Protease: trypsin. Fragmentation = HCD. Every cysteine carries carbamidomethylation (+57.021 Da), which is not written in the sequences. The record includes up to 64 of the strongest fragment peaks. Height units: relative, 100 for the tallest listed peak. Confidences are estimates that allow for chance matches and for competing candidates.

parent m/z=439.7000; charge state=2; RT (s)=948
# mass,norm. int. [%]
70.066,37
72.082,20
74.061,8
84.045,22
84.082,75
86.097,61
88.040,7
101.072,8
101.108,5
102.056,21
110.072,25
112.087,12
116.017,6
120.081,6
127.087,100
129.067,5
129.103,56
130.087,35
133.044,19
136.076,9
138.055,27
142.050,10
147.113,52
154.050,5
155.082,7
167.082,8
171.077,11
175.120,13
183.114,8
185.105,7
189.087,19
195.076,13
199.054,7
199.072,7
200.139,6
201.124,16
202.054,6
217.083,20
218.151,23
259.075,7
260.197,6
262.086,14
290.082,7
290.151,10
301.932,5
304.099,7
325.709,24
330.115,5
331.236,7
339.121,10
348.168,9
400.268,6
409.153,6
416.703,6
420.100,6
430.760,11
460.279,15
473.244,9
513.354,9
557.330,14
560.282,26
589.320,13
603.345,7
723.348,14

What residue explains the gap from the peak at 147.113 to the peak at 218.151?
Delta = 71.038; match: alanine (A) (residue mass 71.037).

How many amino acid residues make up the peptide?
Peptide length = 7 residues.

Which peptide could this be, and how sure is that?
1) CEEEIAK - very strong

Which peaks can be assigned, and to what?
immonium E-H2O = 84.05; immonium K-NH3 = 84.08; immonium L/I = 86.10; immonium K = 101.11; immonium E = 102.06; y1-H2O = 129.10; y1-NH3 = 130.09; a1 = 133.04; y1 = 147.11; y2-H2O = 200.14; y2-NH3 = 201.12; y2 = 218.15; a2 = 262.09; b2 = 290.08; y3 = 331.24; y4 = 460.28; y5 = 589.32

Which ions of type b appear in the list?
b2.

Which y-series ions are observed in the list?
y1, y2, y3, y4 and y5.

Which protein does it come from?
Kinesin-1 heavy chain (KIF5B, P33176), residues 421 to 427.

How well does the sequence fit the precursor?
The deviation from the calculated m/z of 439.6998 is +0.4 ppm.